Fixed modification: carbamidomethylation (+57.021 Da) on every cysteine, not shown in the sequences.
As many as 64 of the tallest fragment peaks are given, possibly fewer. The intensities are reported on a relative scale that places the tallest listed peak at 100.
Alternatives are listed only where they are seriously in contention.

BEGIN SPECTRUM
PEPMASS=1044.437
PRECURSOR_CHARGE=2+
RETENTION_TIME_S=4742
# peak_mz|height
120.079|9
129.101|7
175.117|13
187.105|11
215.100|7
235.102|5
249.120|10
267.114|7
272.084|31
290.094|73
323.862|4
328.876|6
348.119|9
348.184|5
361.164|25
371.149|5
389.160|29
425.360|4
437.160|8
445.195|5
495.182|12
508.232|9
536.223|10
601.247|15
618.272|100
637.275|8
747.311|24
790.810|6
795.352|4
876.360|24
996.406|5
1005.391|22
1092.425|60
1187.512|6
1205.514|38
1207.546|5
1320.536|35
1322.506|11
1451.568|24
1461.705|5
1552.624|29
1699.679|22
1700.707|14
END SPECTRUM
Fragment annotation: 175.117 y1 | 618.272 y4 | 747.311 y5 | 876.360 y6 | 1005.391 y7 | 1092.425 y8 | 1205.514 y9 | 1320.536 y10 | 1451.568 y11 | 1552.624 y12 | 1699.679 y13 | 290.094 b3 | 389.160 b4 | 536.223 b5 | 637.275 b6 | 996.406 b9 | 601.247 y4-NH3 | 1187.512 y9-H2O | 272.084 b3-H2O | 371.149 b4-H2O | 361.164 a4 | 508.232 a5 | 187.105 DV-CO internal | 215.100 DV internal | 249.120 FT internal | 348.119 TMD internal | 495.182 FTMD internal | 120.079 imm. F
Best candidate: SSDVFTMDLSEEEPCWR
Conf.: 99%
Alternative assignments: -
Chemical formula: C88H130N22O33S2 | Monoisotopic mass: 2086.8612 Da | Intensity explained: 87% | Backbone bonds with an ion: 12 of 16 | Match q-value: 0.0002

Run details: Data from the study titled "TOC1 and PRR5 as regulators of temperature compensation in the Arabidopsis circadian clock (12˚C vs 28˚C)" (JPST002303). The biological source of the sample is Arabidopsis thaliana. Peptides were produced with trypsin as the protease. Fragment spectra were generated by HCD and measured on Orbitrap Exploris 480.